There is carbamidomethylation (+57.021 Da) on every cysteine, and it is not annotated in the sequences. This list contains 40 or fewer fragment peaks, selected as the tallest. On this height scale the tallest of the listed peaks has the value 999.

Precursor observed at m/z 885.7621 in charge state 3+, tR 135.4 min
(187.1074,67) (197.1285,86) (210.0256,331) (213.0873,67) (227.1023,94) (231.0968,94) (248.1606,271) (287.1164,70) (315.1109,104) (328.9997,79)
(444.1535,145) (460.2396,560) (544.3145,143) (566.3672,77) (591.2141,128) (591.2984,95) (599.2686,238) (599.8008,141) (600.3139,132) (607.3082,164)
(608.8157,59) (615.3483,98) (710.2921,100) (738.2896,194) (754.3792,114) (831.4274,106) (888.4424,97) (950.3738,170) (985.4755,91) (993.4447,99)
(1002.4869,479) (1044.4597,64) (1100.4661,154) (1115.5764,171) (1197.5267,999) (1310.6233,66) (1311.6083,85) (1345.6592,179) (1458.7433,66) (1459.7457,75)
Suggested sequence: YPIGIASEGNITELPGCEFFPDTK (confidence 0.95)
Elemental formula: C120H179N27O39S
Calculated monoisotopic mass: 2654.2574 Da
Error: +2.7 ppm
Intensity explained: 71%
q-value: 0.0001
Order taken from the database: Y1-I5, S7-E8, T12-E13, G16-E18, P21-D22, T23-K24
Peak annotations:
(187.1074,67) [none] (197.1285,86) [none] (210.0256,331) [none] (213.0873,67) [PD internal] (227.1023,94) [none] (231.0968,94) [TE internal] (248.1606,271) [y2] (287.1164,70) [none] (315.1109,104) [PGC internal] (328.9997,79) [none]
(444.1535,145) [PGCE internal] (460.2396,560) [y4] (544.3145,143) [b5] (566.3672,77) [none] (591.2141,128) [none] (591.2984,95) [none] (599.2686,238) [y10 2+] (599.8008,141) [none] (600.3139,132) [none] (607.3082,164) [y5]
(608.8157,59) [none] (615.3483,98) [b6] (710.2921,100) [none] (738.2896,194) [PGCEFF internal] (754.3792,114) [y6] (831.4274,106) [b8] (888.4424,97) [b9] (950.3738,170) [none] (985.4755,91) [b10-NH3] (993.4447,99) [none]
(1002.4869,479) [b10] (1044.4597,64) [none] (1100.4661,154) [y9] (1115.5764,171) [b11] (1197.5267,999) [y10] (1310.6233,66) [y11] (1311.6083,85) [none] (1345.6592,179) [b13] (1458.7433,66) [b14] (1459.7457,75) [b14 isotope]

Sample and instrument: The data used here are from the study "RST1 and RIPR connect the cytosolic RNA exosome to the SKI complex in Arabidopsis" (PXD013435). The analysed material came from Arabidopsis thaliana. Sample conditions: strain: Col-0; material: flower buds. Proteins were digested with trypsin. Instrument for these spectra: Q Exactive.